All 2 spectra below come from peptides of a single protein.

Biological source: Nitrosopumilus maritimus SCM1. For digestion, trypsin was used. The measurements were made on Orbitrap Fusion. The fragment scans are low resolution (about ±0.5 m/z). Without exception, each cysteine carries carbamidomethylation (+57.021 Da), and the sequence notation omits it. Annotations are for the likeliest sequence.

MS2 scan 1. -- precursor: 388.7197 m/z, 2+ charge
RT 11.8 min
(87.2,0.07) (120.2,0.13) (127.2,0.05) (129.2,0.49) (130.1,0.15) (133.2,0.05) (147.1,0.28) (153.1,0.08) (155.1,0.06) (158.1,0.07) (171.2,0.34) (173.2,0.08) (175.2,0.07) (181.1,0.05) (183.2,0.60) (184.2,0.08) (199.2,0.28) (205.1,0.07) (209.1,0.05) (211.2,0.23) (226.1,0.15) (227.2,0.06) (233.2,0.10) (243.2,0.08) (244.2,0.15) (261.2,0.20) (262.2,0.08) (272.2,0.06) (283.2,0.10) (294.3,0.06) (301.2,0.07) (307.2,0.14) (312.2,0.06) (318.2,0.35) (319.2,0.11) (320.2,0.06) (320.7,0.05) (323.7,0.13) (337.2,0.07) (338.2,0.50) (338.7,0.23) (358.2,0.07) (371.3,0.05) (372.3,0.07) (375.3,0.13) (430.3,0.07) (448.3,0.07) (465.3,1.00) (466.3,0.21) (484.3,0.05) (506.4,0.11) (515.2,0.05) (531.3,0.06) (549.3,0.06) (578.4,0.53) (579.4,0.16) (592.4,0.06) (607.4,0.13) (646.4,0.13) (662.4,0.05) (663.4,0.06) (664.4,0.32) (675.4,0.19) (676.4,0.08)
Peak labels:
120.2: Imm-F
129.2: y1-H2O
147.1: y1
171.2: a2
181.1: b2-H2O
199.2: b2
233.2: y4++
243.2: y2-H2O
244.2: y2-NH3
261.2: y2
294.3: b3-H2O
301.2: y3-NH3
312.2: b3
318.2: y3
338.2: y6++
448.3: y4-NH3
465.3: y4
466.3: y4 M+1
578.4: y5
579.4: y5 M+1
675.4: y6
676.4: y6 M+1
Ranked matches:
1. TPIFGNK	high, 99%

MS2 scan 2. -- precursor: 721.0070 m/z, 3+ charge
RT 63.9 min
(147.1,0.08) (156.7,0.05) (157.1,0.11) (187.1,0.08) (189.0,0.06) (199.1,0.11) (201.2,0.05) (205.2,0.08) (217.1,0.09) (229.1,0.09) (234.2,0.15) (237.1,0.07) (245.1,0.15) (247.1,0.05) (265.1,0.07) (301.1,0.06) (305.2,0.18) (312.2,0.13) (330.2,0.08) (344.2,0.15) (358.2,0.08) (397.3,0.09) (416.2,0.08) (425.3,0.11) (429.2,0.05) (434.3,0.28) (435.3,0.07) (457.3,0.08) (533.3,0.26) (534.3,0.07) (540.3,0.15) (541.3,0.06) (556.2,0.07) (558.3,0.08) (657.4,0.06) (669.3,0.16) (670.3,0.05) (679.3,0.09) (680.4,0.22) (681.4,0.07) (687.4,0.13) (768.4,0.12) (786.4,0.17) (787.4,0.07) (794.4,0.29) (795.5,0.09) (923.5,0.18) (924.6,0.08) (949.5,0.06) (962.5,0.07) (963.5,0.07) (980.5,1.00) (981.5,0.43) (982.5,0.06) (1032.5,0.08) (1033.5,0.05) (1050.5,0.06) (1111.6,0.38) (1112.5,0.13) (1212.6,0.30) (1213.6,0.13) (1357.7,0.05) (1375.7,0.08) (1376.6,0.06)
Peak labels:
147.1: y1
189.0: a2
199.1: b2-H2O
217.1: b2
234.2: y2
305.2: y3
312.2: b3-H2O
330.2: b3
344.2: b6++
416.2: y4-H2O
425.3: b4-H2O
434.3: y4
435.3: y4 M+1
533.3: y5
534.3: y5 M+1
540.3: b5-H2O
541.3: b5-H2O M+1
556.2: y10++
558.3: b5
669.3: b6-H2O
670.3: b6-H2O M+1
679.3: y12-H2O++
680.4: y6
681.4: y6 M+1
687.4: b6
768.4: b7-H2O
786.4: b7
787.4: b7 M+1
794.4: y7
795.5: y7 M+1
923.5: y8
924.6: y8 M+1
949.5: b8
962.5: y9-H2O
963.5: y9-NH3
980.5: y9
981.5: y9 M+1
1032.5: b9-H2O
1033.5: b9-H2O M+1
1050.5: b9
1111.6: y10
1112.5: y10 M+1
1212.6: y11
1213.6: y11 M+1
1357.7: y12-H2O
1375.7: y12
1376.6: y12 M+1
Ranked matches:
1. ESLLDEVYTMGENFVEASK	high, 99%

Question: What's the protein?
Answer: 5-formaminoimidazole-4-carboxamide-1-(beta)-D-ribofuranosyl 5'-monophosphate synthetase (purP, A9A1D3).

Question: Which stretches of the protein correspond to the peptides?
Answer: TPIFGNK (92-98), ESLLDEVYTMGENFVEASK (245-263).

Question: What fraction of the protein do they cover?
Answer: 8% coverage, from 26 of 341 residues.